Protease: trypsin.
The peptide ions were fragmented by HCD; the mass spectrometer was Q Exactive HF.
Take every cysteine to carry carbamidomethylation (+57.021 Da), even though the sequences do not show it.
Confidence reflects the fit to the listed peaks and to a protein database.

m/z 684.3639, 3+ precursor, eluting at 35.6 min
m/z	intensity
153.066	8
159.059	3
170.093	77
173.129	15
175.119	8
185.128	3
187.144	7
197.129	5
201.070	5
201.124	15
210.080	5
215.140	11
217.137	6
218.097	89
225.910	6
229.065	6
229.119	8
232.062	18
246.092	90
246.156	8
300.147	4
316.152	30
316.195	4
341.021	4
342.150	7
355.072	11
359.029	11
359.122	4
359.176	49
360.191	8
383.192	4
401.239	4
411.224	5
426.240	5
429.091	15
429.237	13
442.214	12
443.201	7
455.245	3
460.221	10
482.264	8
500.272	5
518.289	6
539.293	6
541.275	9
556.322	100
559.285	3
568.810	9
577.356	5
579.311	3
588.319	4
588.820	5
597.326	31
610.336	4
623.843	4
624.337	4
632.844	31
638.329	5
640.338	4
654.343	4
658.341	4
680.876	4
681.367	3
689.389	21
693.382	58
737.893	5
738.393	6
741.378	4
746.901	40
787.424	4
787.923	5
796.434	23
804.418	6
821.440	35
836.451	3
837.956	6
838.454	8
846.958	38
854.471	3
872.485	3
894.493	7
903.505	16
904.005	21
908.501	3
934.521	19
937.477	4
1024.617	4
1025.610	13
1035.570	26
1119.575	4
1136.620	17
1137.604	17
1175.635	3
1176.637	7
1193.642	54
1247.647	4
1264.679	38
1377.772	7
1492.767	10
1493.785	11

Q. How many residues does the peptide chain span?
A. Length: 19 residues.

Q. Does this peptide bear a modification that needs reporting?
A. No.

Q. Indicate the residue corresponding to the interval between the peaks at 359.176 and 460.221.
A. A difference of 101.045 is observed; it matches threonine (T), residue mass 101.048.

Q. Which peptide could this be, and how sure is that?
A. NMITVDLAGTTLQHPVNAR
P(correct): 99%

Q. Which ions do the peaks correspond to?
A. int(TV-28) = 173.129, y1 = 175.119, int(LA) = 185.128, int(IT-28) = 187.144, int(PV) = 197.129, int(TV) = 201.124, int(IT) = 215.140, a2 = 218.097, b2-17 = 229.065, int(DL) = 229.119, b2 = 246.092, y2 = 246.156, int(TVD) = 316.152, b3-17 = 342.150, b3 = 359.176, y7^2 = 411.224, int(ITVD) = 429.237, b4-18 = 442.214, b4-17 = 443.201, b4 = 460.221, y9^2 = 518.289, y5-17 = 539.293, y5 = 556.322, y10^2 = 568.810, y11-18^2 = 588.319, y11-18^2 isotope = 588.820, y11^2 = 597.326, y12-18^2 = 623.843, y12-17^2 = 624.337, y12^2 = 632.844, y13-17^2 = 680.876, y13^2 = 689.389, y6 = 693.382, y14-18^2 = 737.893, y14-17^2 = 738.393, y14^2 = 746.901, y15-18^2 = 787.424, y15-17^2 = 787.923, y15^2 = 796.434, y7-17 = 804.418, y7 = 821.440, y16-18^2 = 837.956, y16-18^2 isotope = 838.454, y16^2 = 846.958, y17-18^2 = 894.493, y17^2 = 903.505, y17^2 isotope = 904.005, y8 = 934.521, y9 = 1035.570, y10 = 1136.620, y11-18 = 1175.635, y11 = 1193.642, y12-17 = 1247.647, y12 = 1264.679, y13 = 1377.772

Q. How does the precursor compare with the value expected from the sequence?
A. Against the calculated m/z of 684.3616, the error is +3.4 ppm.

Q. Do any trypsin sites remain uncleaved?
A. Missed sites: 0.

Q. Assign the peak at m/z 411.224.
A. The ion y7^2 gives the peak at m/z 411.224; it corresponds to the last 7 residues (QHPVNAR), charge 2+.